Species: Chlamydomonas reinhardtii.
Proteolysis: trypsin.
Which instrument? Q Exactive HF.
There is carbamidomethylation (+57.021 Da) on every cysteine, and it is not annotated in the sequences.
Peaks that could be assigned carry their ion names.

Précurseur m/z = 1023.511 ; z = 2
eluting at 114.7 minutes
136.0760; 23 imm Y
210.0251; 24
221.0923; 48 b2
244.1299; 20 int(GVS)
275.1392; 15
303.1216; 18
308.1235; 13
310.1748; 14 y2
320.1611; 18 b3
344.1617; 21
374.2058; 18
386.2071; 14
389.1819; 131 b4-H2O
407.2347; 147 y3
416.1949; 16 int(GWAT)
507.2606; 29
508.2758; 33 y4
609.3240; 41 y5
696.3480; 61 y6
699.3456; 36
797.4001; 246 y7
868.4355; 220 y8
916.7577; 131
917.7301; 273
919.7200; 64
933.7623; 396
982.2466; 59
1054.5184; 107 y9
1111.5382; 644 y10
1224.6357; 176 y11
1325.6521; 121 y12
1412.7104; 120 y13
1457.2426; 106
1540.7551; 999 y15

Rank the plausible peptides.
YGVSVGASTLGWATSTTPYK
Est. probability: 99%